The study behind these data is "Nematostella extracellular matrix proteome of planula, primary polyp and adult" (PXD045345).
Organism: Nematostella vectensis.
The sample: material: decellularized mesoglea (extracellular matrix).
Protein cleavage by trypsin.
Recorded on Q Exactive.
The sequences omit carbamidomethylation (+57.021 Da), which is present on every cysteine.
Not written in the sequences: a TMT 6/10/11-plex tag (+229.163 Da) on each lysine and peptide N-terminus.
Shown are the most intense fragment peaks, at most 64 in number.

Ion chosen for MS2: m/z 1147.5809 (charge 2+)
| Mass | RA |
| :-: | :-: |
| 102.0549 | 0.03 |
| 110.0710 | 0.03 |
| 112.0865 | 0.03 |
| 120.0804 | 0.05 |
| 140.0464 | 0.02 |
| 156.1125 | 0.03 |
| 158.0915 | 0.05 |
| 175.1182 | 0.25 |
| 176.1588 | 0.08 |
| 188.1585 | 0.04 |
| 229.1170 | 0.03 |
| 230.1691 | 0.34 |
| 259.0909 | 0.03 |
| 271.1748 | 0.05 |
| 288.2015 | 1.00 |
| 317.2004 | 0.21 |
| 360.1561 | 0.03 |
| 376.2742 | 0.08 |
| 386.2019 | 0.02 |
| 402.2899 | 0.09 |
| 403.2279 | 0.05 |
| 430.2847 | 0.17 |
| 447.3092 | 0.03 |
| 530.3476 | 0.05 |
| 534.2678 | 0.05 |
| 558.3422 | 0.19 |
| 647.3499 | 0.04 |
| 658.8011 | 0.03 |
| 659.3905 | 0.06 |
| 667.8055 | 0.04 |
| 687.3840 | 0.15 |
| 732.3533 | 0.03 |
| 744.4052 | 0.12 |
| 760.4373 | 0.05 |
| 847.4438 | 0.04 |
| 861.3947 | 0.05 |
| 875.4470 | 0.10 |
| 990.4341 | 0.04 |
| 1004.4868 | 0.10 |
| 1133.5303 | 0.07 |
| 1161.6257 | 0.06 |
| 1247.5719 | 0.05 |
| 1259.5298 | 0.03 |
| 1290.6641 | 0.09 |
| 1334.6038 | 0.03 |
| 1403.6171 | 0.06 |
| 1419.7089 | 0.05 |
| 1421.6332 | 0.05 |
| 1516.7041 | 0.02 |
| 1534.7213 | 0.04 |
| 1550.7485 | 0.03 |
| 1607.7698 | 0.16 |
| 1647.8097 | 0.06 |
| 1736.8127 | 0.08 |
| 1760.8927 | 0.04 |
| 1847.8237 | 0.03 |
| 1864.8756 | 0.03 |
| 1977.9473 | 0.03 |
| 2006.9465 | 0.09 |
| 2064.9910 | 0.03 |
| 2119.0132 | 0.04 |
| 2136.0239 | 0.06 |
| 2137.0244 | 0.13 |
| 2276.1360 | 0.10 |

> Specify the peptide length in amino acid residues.
Number of residues: 18.

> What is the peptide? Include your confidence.
SLQEGMEENSSILLMDLR
Probability correct: 99%

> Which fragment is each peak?
* 175.1182 = y1
* 288.2015 = y2
* 403.2279 = y3
* 534.2678 = y4
* 647.3499 = y5
* 760.4373 = y6
* 1161.6257 = y10
* 1290.6641 = y11
* 1419.7089 = y12
* 1550.7485 = y13
* 1607.7698 = y14
* 1736.8127 = y15
* 1864.8756 = y16
* 1977.9473 = y17
* 317.2004 = b1
* 430.2847 = b2
* 558.3422 = b3
* 687.3840 = b4
* 744.4052 = b5
* 875.4470 = b6
* 1004.4868 = b7
* 1133.5303 = b8
* 1247.5719 = b9
* 1334.6038 = b10
* 1421.6332 = b11
* 1534.7213 = b12
* 1647.8097 = b13
* 1760.8927 = b14
* 2006.9465 = b16
* 158.0915 = y1-NH3
* 271.1748 = y2-NH3
* 386.2019 = y3-NH3
* 1403.6171 = b11-H2O
* 1516.7041 = b12-H2O
* 402.2899 = a2
* 530.3476 = a3
* 659.3905 = a4
* 229.1170 = internal DL
* 259.0909 = internal EE
* 360.1561 = internal LMD
* 102.0549 = immonium E
* 112.0865 = immonium R-NH3
* 230.1691 = cleaved tag

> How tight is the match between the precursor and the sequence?
The error is -1.1 ppm, given a calculated m/z of 1147.5821.

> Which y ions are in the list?
y1, y2, y3, y4, y5, y6, y10, y11, y12, y13, y14, y15, y16 and y17.